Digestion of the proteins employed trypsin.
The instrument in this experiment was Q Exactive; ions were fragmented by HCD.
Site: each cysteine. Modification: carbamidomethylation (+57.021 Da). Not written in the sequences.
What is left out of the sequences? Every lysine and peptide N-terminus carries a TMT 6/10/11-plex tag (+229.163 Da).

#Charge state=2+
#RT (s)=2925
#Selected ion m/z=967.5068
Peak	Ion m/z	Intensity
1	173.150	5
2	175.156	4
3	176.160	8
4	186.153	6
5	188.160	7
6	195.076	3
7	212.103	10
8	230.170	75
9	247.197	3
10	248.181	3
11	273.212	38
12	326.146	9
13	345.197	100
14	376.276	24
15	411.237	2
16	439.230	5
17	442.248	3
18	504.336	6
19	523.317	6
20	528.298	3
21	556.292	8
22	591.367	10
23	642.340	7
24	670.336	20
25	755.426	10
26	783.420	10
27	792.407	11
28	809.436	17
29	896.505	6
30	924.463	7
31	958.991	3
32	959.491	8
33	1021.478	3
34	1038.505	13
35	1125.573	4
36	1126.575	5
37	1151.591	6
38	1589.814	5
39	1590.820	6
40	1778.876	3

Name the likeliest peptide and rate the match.
DPNNLLNDW(diox)SQK - high, 90%

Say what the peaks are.
y1 = 376.276, y2 = 504.336, y3 = 591.367, y4 = 809.436, y5 = 924.463, y6 = 1038.505, y7 = 1151.591, y11 = 1589.814, b1 = 345.197, b2 = 442.248, b3 = 556.292, b4 = 670.336, b5 = 783.420, b6 = 896.505, b8 = 1125.573, y4-NH3 = 792.407, y6-NH3 = 1021.478, a3 = 528.298, a4 = 642.340, a5 = 755.426, p-NH3 2+ = 958.991, int(PN) = 212.103, int(PNN) = 326.146, int(PNNL) = 439.230, intact tag = 230.170, b8 M+1 = 1126.575, y11 M+1 = 1590.820

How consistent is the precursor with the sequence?
The error is +2.2 ppm relative to the theoretical m/z of 967.5046.

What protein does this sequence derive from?
26S proteasome non-ATPase regulatory subunit 12 (Psmd12, Q9D8W5), residues 420 to 431.